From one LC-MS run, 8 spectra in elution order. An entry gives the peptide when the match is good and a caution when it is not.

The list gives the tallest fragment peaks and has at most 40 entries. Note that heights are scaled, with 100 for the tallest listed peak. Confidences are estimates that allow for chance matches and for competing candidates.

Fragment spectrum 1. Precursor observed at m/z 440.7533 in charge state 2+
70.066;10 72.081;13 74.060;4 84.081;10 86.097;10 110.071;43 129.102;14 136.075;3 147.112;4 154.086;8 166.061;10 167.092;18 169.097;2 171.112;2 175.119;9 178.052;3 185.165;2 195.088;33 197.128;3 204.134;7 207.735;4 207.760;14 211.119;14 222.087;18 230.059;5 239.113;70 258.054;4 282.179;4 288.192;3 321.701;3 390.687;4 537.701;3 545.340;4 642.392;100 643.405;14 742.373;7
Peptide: THPALVSR, possible
Fragment annotation: 70.066 -> imm. P, 72.081 -> imm. V, 74.060 -> a1, 86.097 -> imm. L/I, 110.071 -> imm. H, 169.097 -> int(PA), 175.119 -> y1, 211.119 -> a2, 239.113 -> b2, 282.179 -> int(PAL), 321.701 -> y6++, 545.340 -> y5, 642.392 -> y6

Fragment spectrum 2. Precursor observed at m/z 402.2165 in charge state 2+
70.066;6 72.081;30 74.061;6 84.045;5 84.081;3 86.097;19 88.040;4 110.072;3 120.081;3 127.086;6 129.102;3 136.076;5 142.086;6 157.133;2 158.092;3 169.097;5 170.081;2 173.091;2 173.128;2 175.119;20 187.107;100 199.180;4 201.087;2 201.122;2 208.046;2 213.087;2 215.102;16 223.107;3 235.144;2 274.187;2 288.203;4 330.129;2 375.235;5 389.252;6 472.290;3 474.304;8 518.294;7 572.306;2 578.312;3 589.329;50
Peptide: DVDVTVR, likely or DVAETLR, unlikely
Fragment annotation, taking the likeliest candidate: 72.081 -> imm. V, 74.061 -> imm. T, 88.040 -> a1, 158.092 -> y1-NH3, 173.128 -> int(VT-CO), 175.119 -> y1, 187.107 -> a2, 201.122 -> int(VT), 215.102 -> b2, 274.187 -> y2, 330.129 -> b3, 375.235 -> y3, 474.304 -> y4, 572.306 -> y5-NH3, 589.329 -> y5

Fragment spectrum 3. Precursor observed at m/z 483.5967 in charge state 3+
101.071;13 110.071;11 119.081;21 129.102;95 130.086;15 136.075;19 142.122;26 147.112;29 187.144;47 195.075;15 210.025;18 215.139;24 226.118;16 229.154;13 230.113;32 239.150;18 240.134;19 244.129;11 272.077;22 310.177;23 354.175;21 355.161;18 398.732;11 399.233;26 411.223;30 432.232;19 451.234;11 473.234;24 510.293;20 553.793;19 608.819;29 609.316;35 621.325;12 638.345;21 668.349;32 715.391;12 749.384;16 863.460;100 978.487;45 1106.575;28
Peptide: unidentified

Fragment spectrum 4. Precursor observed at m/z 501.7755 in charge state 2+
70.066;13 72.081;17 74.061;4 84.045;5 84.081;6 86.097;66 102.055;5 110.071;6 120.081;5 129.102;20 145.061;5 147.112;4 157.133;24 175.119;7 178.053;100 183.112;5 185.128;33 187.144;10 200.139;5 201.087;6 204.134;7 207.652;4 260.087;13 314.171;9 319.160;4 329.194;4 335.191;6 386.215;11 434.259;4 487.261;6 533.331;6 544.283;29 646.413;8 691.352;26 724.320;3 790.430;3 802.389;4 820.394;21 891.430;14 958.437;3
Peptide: IATM[Oxidation]LAGPGR, possible
Fragment annotation: 70.066 -> imm. P, 74.061 -> imm. T, 86.097 -> imm. L/I, 157.133 -> a2, 175.119 -> y1, 185.128 -> b2, 329.194 -> y3, 386.215 -> y4

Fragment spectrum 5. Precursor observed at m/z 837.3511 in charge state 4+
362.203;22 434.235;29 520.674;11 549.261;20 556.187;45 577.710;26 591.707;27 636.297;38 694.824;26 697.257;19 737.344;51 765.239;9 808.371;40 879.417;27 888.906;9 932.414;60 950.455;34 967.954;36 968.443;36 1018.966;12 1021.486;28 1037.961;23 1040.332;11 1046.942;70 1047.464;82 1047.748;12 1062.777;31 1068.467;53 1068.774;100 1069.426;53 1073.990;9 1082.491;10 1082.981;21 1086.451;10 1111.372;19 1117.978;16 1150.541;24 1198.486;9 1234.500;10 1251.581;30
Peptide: no peptide assigned

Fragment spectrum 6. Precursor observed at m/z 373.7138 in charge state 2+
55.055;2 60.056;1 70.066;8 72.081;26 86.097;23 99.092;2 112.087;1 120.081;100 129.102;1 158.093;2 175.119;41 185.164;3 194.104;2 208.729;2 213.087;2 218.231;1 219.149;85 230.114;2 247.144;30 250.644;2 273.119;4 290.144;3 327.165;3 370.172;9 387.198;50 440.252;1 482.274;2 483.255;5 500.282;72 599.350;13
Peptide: no peptide assigned

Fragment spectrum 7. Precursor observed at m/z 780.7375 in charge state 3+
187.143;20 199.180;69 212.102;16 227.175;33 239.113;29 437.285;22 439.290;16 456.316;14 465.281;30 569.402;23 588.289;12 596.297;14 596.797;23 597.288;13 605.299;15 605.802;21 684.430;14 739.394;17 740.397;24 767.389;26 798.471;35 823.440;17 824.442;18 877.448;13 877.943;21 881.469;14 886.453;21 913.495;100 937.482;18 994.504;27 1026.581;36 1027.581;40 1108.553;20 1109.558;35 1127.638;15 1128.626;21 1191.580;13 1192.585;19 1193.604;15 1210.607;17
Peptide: no confident match

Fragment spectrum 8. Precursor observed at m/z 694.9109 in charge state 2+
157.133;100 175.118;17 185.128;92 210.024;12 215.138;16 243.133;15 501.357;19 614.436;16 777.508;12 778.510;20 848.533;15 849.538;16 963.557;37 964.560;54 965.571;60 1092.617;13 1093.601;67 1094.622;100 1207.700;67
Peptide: unknown

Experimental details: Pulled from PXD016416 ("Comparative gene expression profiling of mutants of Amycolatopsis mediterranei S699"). Source species: Amycolatopsis mediterranei S699. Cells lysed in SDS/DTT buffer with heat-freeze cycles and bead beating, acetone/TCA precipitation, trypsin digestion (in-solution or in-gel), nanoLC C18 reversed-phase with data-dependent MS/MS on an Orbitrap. Experimental condition: material: cells. The digestion used trypsin. Acquisition was done on Q Exactive.